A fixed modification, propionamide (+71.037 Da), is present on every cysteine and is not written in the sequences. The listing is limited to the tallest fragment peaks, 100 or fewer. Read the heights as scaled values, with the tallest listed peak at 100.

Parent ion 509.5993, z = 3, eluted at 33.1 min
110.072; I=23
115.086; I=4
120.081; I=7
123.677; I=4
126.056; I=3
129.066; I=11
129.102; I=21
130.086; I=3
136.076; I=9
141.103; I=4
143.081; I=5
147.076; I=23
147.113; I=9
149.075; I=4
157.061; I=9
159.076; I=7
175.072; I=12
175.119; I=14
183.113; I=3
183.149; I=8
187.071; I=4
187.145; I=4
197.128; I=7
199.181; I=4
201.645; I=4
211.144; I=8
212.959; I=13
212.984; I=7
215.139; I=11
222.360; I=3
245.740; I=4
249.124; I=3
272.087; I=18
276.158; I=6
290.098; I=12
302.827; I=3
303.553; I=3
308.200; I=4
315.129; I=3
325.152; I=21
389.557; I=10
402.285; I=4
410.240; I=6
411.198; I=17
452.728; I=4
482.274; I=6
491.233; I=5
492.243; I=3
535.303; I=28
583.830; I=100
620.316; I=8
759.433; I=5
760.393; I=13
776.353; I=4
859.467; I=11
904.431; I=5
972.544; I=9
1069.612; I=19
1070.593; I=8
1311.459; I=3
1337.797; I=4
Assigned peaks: 175.119 -> y1 | 402.285 -> y3 | 201.645 -> y3^2 | 760.393 -> y6 | 859.467 -> y7 | 972.544 -> y8 | 535.303 -> y9^2 | 583.830 -> y10^2 | 175.072 -> b2 | 290.098 -> b3 | 157.061 -> b2-H2O | 272.087 -> b3-H2O | 147.076 -> a2 | 159.076 -> internal-DA-CO | 183.149 -> internal-PL-CO | 187.071 -> internal-DA | 211.144 -> internal-PL | 308.200 -> internal-PPL
Match: SSDAPPLVNEDVKR (confident)
Modifications: none | Chemical formula: C64H107N19O24 | Mass error: +1.6 ppm | Explained intensity: 48% | Backbone bonds with an ion: 9 of 13 | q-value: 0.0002 | Protein match: Dolichyl-diphosphooligosaccharide--protein glycosyltransferase subunit 1 (RPN1, A0AAA9TFB6) | Species: Bos taurus | Measured neutral mass: 1525.776 Da | Specificity: one end was not made by the enzyme | Order not fixed by the main ion series: N9-D11, V12-K13

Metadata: The sample was taken from Bos taurus. The sample was digested using trypsin. Instrument used: Q Exactive HF.